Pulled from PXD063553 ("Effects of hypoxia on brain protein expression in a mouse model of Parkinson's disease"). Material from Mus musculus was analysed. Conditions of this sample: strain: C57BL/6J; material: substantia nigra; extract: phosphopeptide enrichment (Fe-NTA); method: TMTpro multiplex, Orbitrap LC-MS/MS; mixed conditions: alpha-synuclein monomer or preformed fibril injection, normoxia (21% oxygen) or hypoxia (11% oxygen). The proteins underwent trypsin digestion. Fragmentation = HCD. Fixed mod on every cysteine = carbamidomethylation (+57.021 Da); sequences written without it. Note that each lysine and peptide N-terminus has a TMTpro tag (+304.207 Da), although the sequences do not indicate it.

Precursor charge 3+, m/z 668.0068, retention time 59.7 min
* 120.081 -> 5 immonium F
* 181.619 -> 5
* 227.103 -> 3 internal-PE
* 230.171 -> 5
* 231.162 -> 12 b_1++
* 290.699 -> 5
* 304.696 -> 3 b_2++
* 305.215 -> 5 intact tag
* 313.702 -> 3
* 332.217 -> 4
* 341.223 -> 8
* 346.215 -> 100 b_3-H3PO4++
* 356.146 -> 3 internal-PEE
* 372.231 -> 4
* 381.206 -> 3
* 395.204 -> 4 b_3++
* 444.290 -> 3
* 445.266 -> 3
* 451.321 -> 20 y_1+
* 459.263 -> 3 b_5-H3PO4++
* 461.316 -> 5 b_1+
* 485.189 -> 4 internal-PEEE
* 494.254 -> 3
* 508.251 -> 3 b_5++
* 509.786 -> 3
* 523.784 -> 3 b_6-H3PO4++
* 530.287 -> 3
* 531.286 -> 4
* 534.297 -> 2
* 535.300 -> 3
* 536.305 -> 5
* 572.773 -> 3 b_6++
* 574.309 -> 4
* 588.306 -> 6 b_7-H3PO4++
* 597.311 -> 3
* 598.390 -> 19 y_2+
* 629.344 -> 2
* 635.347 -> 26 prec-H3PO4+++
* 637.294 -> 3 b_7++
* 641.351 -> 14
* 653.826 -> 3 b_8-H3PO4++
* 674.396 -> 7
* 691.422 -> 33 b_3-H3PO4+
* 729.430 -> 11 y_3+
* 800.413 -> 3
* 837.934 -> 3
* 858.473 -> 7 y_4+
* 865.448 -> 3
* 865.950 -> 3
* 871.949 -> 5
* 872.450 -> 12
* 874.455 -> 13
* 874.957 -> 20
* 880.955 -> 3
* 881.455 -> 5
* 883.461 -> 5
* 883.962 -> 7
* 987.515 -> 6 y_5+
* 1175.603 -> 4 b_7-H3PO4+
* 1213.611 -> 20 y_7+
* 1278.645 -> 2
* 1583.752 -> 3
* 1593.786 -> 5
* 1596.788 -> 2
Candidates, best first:
  RFT[+79.9663]PEEEMFK | 99%
Monoisotopic mass: 2000.9928 Da
Precursor mass error: +2.9 ppm
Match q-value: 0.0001
From protein: Ankyrin-2 (Ank2, Q8C8R3)
Observed mass: 2000.999 Da
Order not fixed by the main ion series: P4-E5